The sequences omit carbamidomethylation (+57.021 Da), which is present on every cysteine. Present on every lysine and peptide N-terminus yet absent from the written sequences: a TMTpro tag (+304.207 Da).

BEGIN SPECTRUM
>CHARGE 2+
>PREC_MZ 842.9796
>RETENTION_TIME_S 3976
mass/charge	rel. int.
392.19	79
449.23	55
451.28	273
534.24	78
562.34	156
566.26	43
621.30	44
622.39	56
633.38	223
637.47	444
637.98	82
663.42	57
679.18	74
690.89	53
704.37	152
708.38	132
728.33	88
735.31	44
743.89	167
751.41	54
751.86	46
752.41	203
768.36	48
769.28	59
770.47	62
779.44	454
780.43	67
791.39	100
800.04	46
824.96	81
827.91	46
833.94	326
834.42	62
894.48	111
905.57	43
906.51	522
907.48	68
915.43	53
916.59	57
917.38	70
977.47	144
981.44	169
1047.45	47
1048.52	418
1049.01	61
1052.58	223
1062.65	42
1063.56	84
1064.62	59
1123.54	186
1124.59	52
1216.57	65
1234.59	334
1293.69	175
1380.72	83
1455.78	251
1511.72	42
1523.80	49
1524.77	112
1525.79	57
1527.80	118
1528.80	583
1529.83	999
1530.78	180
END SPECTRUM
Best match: SGLAASDAAWK (99%)
Modifications: only the fixed ones; Elemental formula: C63[13C]14H123N15[15N]4O22; Calculated mass: 1683.9441 Da; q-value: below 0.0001; From protein: Putative secreted alkaline phosphatase (KY5_2046, A0A291Q6J6); Taxon: Streptomyces formicae; Observed mass: 1683.945 Da; Order not shown by the fragments: none
Peak assignments: [(392.19, "b1"), (449.23, "b2"), (451.28, "y1"), (534.24, "a3"), (562.34, "b3"), (633.38, "b4"), (637.47, "y2"), (704.37, "b5"), (708.38, "y3"), (779.44, "y4"), (780.43, "y4 iso1"), (791.39, "b6"), (833.94, "p-18^2"), (894.48, "y5"), (906.51, "b7"), (907.48, "b7 iso1"), (977.47, "b8"), (981.44, "y6"), (1048.52, "b9"), (1052.58, "y7"), (1123.54, "y8"), (1124.59, "y8 iso1"), (1216.57, "b10-18"), (1234.59, "b10"), (1293.69, "y10")]

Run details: The sample is from Streptomyces formicae. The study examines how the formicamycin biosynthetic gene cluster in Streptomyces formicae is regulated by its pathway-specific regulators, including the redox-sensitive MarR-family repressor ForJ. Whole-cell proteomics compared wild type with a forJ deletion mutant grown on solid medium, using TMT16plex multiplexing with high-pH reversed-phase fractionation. The protein sample was treated with trypsin for digestion. Instrument: Orbitrap Eclipse (fragmentation by CID). Fragment m/z values are accurate only to about 0.5.